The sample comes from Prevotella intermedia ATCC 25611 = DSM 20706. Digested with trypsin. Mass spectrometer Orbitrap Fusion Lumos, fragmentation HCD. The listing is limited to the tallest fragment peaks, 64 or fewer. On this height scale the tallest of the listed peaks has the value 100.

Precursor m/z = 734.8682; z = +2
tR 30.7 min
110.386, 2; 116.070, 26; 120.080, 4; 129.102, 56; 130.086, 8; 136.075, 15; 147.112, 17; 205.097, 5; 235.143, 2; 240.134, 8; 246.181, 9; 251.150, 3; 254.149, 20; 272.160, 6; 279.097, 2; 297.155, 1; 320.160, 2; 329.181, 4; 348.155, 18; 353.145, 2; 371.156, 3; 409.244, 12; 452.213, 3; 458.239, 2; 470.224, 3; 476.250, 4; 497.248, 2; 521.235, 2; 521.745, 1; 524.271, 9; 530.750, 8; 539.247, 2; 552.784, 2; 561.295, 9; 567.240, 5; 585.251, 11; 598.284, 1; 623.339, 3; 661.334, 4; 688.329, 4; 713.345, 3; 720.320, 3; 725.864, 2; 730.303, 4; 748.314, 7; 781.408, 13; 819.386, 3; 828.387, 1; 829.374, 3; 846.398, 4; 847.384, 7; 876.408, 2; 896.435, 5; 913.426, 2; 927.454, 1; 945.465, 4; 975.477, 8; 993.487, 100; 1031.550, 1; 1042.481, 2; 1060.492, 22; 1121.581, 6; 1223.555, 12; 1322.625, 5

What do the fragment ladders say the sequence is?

Precursor: m/z 734.8682; charge: 2+; neutral mass: 1467.722 Da.

Start at 19.018 (water plus a proton) and follow the y series from the C-terminus:
y1 147.112: +128.094 = K
y2 246.181: +99.069 = V
y3 409.244: +163.063 = Y
y4 524.271: +115.027 = D
y5 623.339: +99.068 = V
y7 781.408: +158.069 = possibly A + S, or G + T
y8 896.435: +115.027 = D
y9 993.487: +97.052 = P
y10 1121.581: +128.094 = K
MH+ exceeds the last y ion by 347.15, corresponding to residues left unassigned

b ladder (N-terminus first), start = proton (1.007):
b2 205.097: +204.090 = possibly F + G
b3 348.155: +143.058 = E(+14.02)
b4 476.250: +128.095 = K
b6 688.329: +212.079 = possibly D + P
b8 846.398: +158.069 = possibly A + S, or G + T
b9 945.465: +99.067 = V
b10 1060.492: +115.027 = D
b11 1223.555: +163.063 = Y
b12 1322.625: +99.070 = V
End of the b ladder to MH+ - H2O: 128.09 = K

From these steps alone: <204.090>E[Methyl]KPD<158.069>VDYVK.

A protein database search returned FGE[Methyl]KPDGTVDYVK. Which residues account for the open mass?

- FG: calculated 204.090, observed 204.090
- GT: calculated 158.069, observed 158.069
Peptide mass: 1467.725 Da (calculated).

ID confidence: 90%
Peak assignments: 147.112 y1, 246.181 y2, 409.244 y3, 524.271 y4, 623.339 y5, 781.408 y7, 896.435 y8, 993.487 y9, 497.248 y9(2+), 1121.581 y10, 561.295 y10(2+), 661.334 y12(2+), 205.097 b2, 348.155 b3, 476.250 b4, 688.329 b6, 846.398 b8, 945.465 b9, 1060.492 b10, 530.750 b10(2+), 1223.555 b11, 1322.625 b12, 129.102 y1-H2O, 130.086 y1-NH3, 975.477 y9-H2O, 552.784 y10-NH3(2+), 458.239 b4-H2O, 828.387 b8-H2O, 829.374 b8-NH3, 927.454 b9-H2O, 1042.481 b10-H2O, 521.745 b10-H2O(2+), 320.160 a3, 725.864 precursor-H2O(2+), 254.149 internal E[Methyl]K-H2O, 272.160 internal E[Methyl]K, 279.097 internal DY, 329.181 internal GE[Methyl]K, 371.156 internal PDGT, 470.224 internal PDGTV, 585.251 internal PDGTVD, 120.080 imm. F, 136.075 imm. Y